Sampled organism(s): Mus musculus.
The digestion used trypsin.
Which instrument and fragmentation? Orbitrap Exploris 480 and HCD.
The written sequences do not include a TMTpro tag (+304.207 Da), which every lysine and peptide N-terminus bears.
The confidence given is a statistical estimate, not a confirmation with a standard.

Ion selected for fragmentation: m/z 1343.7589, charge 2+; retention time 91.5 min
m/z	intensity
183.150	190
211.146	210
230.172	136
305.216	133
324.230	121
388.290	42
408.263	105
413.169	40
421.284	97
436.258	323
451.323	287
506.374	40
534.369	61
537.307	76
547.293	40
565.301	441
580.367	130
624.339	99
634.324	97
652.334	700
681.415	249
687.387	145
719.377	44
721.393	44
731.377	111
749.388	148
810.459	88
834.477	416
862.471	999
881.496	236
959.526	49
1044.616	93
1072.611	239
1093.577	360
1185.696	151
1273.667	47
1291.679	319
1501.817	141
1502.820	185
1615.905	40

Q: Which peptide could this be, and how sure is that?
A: MESPIPILPLPTPDAETEK 0.99

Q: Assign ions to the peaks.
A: 183.150 (internal PI-CO); 211.146 (internal PI); 305.216 (cleaved tag); 324.230 (internal IPI); 408.263 (a1); 413.169 (internal PDAE); 421.284 (internal PIPI); 436.258 (b1); 451.323 (y1); 534.369 (internal PIPIL); 537.307 (a2); 547.293 (b2-H2O); 565.301 (b2); 580.367 (y2); 624.339 (a3); 634.324 (b3-H2O); 652.334 (b3); 681.415 (y3); 721.393 (a4); 731.377 (b4-H2O); 749.388 (b4); 810.459 (y4); 834.477 (a5); 862.471 (b5); 881.496 (y5); 959.526 (b6); 1044.616 (a7); 1072.611 (b7); 1093.577 (y7); 1185.696 (b8); 1273.667 (y9-H2O); 1291.679 (y9); 1501.817 (y11); 1502.820 (y11 13C)

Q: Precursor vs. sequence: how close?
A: That is an error of +8.8 ppm, since the calculated m/z is 1343.7471.